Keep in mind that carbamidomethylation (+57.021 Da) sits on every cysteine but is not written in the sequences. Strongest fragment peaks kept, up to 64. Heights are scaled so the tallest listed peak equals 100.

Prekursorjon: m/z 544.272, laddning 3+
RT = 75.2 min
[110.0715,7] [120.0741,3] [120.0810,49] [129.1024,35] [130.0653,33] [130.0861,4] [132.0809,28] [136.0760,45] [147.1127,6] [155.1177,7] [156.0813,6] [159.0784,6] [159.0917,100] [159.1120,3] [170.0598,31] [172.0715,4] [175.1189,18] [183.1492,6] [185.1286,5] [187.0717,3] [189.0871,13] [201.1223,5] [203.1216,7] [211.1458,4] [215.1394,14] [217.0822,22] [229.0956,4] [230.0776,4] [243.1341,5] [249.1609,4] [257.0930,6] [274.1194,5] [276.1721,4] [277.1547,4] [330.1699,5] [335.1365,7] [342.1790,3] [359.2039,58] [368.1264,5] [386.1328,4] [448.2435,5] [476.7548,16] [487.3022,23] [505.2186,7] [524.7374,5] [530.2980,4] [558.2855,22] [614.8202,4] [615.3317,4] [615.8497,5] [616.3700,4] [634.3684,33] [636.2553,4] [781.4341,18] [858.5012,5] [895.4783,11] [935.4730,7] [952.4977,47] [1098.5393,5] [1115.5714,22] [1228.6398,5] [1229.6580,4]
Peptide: WSELYGNFFKPSR, probability 0.99
PTMs: none
Chemical formula: C78H107N19O20
Intensity explained: 68%
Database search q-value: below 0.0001
Taxon: Solanum lycopersicum
Identified fragments:
[110.0715,7][?] [120.0741,3][?] [120.0810,49][immonium F] [129.1024,35][?] [130.0653,33][?] [130.0861,4][?] [132.0809,28][?] [136.0760,45][immonium Y] [147.1127,6][?] [155.1177,7][?] [156.0813,6][?] [159.0784,6][?] [159.0917,100][immonium W] [159.1120,3][?] [170.0598,31][?] [172.0715,4][internal-GN] [175.1189,18][y1] [183.1492,6][?] [185.1286,5][?] [187.0717,3][?] [189.0871,13][internal-SE-CO] [201.1223,5][?] [203.1216,7][?] [211.1458,4][?] [215.1394,14][internal-EL-CO] [217.0822,22][internal-SE] [229.0956,4][?] [230.0776,4][?] [243.1341,5][internal-EL] [249.1609,4][internal-LY-CO] [257.0930,6][?] [274.1194,5][b2] [276.1721,4][internal-FK] [277.1547,4][internal-LY] [330.1699,5][?] [335.1365,7][internal-YGN] [342.1790,3][y3-NH3] [359.2039,58][y3] [368.1264,5][?] [386.1328,4][?] [448.2435,5][y7++] [476.7548,16][y8++] [487.3022,23][y4] [505.2186,7][?] [524.7374,5][?] [530.2980,4][?] [558.2855,22][y9++] [614.8202,4][y10++] [615.3317,4][?] [615.8497,5][?] [616.3700,4][?] [634.3684,33][y5] [636.2553,4][?] [781.4341,18][y6] [858.5012,5][?] [895.4783,11][y7] [935.4730,7][y8-NH3] [952.4977,47][y8] [1098.5393,5][y9-NH3] [1115.5714,22][y9] [1228.6398,5][y10] [1229.6580,4][?]

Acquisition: Sampled organism(s): Solanum lycopersicum. Sample conditions: strain: Micro-Tom; material: stamens from 10 mm floral buds. Digestion protease: trypsin. Data were collected on Q Exactive.